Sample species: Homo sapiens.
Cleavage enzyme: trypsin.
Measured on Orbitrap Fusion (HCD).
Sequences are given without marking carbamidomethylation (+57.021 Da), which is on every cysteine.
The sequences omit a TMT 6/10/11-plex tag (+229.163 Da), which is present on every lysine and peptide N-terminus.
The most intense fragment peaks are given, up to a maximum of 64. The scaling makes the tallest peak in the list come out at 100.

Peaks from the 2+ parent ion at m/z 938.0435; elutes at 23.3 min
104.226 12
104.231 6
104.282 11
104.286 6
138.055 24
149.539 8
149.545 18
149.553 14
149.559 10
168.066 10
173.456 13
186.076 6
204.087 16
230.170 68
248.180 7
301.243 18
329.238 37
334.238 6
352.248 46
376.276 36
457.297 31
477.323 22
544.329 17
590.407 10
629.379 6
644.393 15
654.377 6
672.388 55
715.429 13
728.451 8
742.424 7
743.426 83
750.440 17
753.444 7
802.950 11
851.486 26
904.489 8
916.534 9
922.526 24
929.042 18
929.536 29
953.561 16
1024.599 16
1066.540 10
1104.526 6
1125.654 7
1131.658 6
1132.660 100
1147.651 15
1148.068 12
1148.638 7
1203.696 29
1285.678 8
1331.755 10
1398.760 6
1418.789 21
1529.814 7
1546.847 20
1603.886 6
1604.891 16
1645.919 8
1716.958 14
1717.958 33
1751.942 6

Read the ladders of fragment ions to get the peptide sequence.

The precursor is at m/z 938.0435, its charge is 2+, and its neutral mass is 1874.072 Da.

y ions: C-terminus first, starting mass water plus a proton (19.018):
y1 376.276: +357.258 = K(+229.16)
y2 477.323: +101.047 = T
y3 590.407: +113.084 = L/I
y4 750.440: +160.033 = C(+57.02)
y5 851.486: +101.046 = T
y6 922.526: +71.040 = A
y8 1132.660: +210.134 = a gap that fits L/I + P (order open)
y9 1203.696: +71.036 = A
y10 1331.755: +128.059 = Q
y11 1418.789: +87.034 = S
y12 1546.847: +128.058 = Q
The last y ion falls 328.23 short of MH+, which corresponds to V with the terminal +229.16

b series, reading in from the N-terminus, initial value a proton (1.007):
b1 329.238: +328.231 = V with the terminal +229.16
b2 457.297: +128.059 = Q
b3 544.329: +87.032 = S
b4 672.388: +128.059 = Q
b5 743.426: +71.038 = A
b7 953.561: +210.135 = a gap that fits L/I + P (order open)
b8 1024.599: +71.038 = A
b9 1125.654: +101.055 = T
b10 1285.678: +160.024 = C(+57.02)
b11 1398.760: +113.082 = L/I
Remaining mass between the last b ion and MH+ - H2O: 458.31 = a gap that fits K(+229.16) + T (order open)

That gives VQSQA[210.135 Da]ATCLTK; these steps do not settle the rest. Read L as L or I.

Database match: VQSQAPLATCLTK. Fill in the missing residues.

Gap 210.135 -> PL (210.137)
Calculated mass 1874.070 Da; observed 1874.072 Da.

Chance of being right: 0.99
Assigned peaks: y8 = 1132.660 | b5 = 743.426 | cleaved tag = 230.170 | b4 = 672.388 | b1 = 329.238 | y1 = 376.276 | b2 = 457.297 | y9 = 1203.696 | precursor-17(2+) = 929.536 | y5 = 851.486 | y6 = 922.526 | y2 = 477.323 | y11 = 1418.789 | y12 = 1546.847 | a1 = 301.243 | precursor-18(2+) = 929.042 | y4 = 750.440 | b3 = 544.329 | b7 = 953.561 | b8 = 1024.599 | a4 = 644.393 | a5 = 715.429 | y3 = 590.407 | y10 = 1331.755 | b10 = 1285.678 | y12-17 = 1529.814 | b9 = 1125.654 | b4-18 = 654.377 | b11 = 1398.760